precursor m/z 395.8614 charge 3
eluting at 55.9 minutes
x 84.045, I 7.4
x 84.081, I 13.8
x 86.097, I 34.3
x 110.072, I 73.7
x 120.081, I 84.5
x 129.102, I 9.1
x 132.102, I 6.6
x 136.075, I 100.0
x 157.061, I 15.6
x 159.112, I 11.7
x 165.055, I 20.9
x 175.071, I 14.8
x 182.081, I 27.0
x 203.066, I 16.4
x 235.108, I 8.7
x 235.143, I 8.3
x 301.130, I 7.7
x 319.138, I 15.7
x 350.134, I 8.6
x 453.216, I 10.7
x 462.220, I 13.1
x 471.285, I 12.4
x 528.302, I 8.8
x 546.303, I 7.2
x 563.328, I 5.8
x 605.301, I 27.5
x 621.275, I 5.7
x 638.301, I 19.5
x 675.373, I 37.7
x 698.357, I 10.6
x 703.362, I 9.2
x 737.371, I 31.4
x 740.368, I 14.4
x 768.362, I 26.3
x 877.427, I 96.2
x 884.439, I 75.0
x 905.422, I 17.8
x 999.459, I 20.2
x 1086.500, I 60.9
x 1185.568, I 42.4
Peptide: VSDFVRYHY - 0.99
Modified residues: none
Formula: C56H76N14O15
Calculated monoisotopic mass: 1184.5615 Da
Mass error: +0.8 ppm
Intensity explained: 59%
Protein match: Peptidyl-prolyl cis-trans isomerase FKBP9 (FKBP9, O95302)
Protein's organism: Homo sapiens
Explained peaks: 110.072 imm(H) | 120.081 imm(F) | 136.075 imm(Y) | 159.112 a2 | 175.071 int(SD-28) | 182.081 y1 | 203.066 int(SD) | 301.130 y2-18 | 319.138 y2 | 350.134 int(SDF) | 621.275 y4-17 | 638.301 y4 | 737.371 y5 | 884.439 y6 | 999.459 y7 | 1086.500 y8 | 1185.568 parent

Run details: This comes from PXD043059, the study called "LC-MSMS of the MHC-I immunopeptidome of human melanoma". Source organism: Homo sapiens. Protease treatment was omitted before the peptides were measured. The mass spectrometer used for acquisition was orbitrap.